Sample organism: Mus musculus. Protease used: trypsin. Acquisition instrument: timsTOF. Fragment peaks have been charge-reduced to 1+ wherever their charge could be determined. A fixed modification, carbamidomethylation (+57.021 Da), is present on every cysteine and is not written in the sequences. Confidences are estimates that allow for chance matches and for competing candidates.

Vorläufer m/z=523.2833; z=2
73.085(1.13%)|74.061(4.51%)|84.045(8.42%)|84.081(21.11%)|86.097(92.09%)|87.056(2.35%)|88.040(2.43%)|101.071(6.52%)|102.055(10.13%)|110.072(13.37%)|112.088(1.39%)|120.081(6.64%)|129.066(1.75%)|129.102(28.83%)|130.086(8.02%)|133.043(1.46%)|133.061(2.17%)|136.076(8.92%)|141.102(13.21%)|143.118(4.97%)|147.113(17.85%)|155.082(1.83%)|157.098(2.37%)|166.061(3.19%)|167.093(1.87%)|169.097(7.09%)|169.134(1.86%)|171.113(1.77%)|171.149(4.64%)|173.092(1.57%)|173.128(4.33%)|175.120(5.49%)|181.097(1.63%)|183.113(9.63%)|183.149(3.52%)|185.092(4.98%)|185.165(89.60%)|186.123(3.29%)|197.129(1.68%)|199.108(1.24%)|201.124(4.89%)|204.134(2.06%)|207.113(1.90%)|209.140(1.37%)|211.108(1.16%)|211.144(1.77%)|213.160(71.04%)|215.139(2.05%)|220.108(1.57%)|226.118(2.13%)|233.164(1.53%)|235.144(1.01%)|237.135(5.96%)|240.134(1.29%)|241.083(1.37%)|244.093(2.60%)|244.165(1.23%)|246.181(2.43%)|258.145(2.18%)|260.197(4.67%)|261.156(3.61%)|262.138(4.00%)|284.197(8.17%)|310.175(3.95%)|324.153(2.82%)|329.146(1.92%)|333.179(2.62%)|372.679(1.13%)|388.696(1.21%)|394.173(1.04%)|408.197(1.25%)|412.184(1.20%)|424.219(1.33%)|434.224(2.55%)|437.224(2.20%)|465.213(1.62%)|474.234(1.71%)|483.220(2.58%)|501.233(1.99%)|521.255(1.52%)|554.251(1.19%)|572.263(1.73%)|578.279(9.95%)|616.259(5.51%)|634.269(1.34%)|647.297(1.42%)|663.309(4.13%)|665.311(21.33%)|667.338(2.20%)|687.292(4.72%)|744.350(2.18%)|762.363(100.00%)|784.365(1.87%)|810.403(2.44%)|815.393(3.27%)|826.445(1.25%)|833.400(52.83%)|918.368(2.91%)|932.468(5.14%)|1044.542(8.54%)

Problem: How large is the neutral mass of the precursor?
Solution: Subtract 1.00728 from the m/z and multiply the result by 2: 1044.552 Da.

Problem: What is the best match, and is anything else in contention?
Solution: IVAPSGSTADK
Confidence in the match: probable

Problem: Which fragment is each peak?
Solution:
74.061  T immonium
84.081  K-NH3 immonium
86.097  L/I immonium
88.040  D immonium
129.102  y1-H2O
130.086  y1-NH3
141.102  int AP-CO
143.118  int VA-CO
147.113  y1
155.082  int TA-H2O
157.098  int PS-CO
169.097  int AP
171.113  int VA
173.092  int TA
185.092  int PS
185.165  a2
213.160  b2
262.138  y2
284.197  b3
324.153  y7-H2O^2
329.146  int PSGS
333.179  y3
372.679  y8-H2O^2
408.197  y9-H2O^2
434.224  y4
501.233  int PSGSTA
521.255  y5
578.279  y6
647.297  y7-H2O
665.311  y7
744.350  y8-H2O
762.363  y8
815.393  y9-H2O
833.400  y9
932.468  y10